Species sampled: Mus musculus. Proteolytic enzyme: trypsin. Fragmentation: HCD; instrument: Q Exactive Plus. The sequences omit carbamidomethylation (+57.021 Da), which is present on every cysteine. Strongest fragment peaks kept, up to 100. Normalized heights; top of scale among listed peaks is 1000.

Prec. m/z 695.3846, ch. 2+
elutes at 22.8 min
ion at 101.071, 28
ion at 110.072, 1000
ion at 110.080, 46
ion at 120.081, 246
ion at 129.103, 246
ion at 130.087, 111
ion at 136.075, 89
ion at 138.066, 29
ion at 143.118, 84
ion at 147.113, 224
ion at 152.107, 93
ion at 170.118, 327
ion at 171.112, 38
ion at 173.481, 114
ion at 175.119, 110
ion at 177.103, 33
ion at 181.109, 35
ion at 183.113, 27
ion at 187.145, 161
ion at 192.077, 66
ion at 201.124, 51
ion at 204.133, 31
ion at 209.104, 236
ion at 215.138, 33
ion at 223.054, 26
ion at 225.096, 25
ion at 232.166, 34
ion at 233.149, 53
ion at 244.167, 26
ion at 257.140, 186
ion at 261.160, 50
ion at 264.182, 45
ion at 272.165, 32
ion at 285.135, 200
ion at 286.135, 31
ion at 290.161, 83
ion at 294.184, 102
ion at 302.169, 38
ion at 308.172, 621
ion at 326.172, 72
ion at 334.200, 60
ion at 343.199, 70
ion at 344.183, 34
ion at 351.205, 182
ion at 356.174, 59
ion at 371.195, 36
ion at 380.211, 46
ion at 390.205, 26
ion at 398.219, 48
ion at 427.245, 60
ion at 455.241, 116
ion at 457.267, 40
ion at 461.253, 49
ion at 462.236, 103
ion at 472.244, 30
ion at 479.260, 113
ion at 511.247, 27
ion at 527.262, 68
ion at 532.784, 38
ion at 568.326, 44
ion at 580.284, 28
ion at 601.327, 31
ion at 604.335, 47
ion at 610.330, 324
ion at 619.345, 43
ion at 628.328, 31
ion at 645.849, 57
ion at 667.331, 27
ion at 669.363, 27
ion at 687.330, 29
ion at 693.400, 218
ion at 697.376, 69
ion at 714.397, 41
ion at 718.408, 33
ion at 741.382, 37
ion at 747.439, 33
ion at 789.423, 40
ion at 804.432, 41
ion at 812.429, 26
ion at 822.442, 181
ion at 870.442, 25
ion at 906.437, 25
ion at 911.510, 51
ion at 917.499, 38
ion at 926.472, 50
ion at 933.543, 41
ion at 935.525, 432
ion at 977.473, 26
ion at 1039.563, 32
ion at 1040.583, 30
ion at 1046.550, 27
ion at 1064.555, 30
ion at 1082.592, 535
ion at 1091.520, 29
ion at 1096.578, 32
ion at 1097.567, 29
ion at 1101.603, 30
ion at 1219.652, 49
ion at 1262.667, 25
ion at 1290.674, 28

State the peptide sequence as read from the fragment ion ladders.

With m/z 695.3846 and charge 2+, the precursor has a neutral mass of 1388.755 Da.

y fragments, read from the C-terminus, starting with one water and one proton (19.018):
y1 147.113: +128.095 = K
y2 294.184: +147.071 = F
y3 351.205: +57.021 = G
y4 479.260: +128.055 = Q
y 693.400: +214.140 = a gap, perhaps L/I + T
y 822.442: +129.042 = E
y 935.525: +113.083 = L/I
y 1082.592: +147.067 = F
y 1219.652: +137.060 = H
y 1290.674: +71.022 = A
The last y ion falls 99.09 short of MH+, which corresponds to V

The b series is read from the N-terminus and starts from a proton (1.007):
b2 171.112: +170.105 = a gap, perhaps A + V, or G + L/I
b3 308.172: +137.060 = H
b4 455.241: +147.069 = F
b5 568.326: +113.085 = L/I
b6 697.376: +129.050 = E
b 911.510: +214.134 = a gap, perhaps L/I + T
b 1039.563: +128.053 = Q
b 1096.578: +57.015 = G
Spacing between the final b ion and MH+ minus water: 275.17 = a gap, perhaps F + K

So far the sequence reads VAHFLE(214.134 Da)QGFK, with masses in place of the unread parts. L is written for L/I.

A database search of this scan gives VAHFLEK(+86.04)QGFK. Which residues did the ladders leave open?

214.134 = K(+86.04) (calculated 214.132)
Peptide mass: 1388.745 Da (calculated).

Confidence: 90%
Annotation: Q immonium = 101.071 | H immonium = 110.072 | F immonium = 120.081 | y1-H2O = 129.103 | y1-NH3 = 130.087 | a2 = 143.118 | y1 = 147.113 | b2 = 171.112 | int. AH-CO = 181.109 | int. AH = 209.104 | int. HF-CO = 257.140 | int. FL = 261.160 | int. HF = 285.135 | b3-H2O = 290.161 | y2 = 294.184 | b3 = 308.172 | int. EK(+86.04)-H2O = 326.172 | int. K(+86.04)Q = 343.199 | int. EK(+86.04) = 344.183 | y3 = 351.205 | int. AHF = 356.174 | int. FLE = 390.205 | int. HFL = 398.219 | a4 = 427.245 | b4 = 455.241 | int. LEK(+86.04) = 457.267 | y4-H2O = 461.253 | y4-NH3 = 462.236 | int. EK(+86.04)Q = 472.244 | y4 = 479.260 | int. HFLE = 527.262 | b5 = 568.326 | y9-H2O^2 = 601.327 | int. FLEK(+86.04) = 604.335 | y9^2 = 610.330 | y10^2 = 645.849 | y5 = 693.400 | b6 = 697.376 | y6-H2O = 804.432 | y6 = 822.442 | b7 = 911.510 | y7-H2O = 917.499 | y7 = 935.525 | b8 = 1039.563 | y8 = 1082.592 | b9 = 1096.578 | y9 = 1219.652 | y10 = 1290.674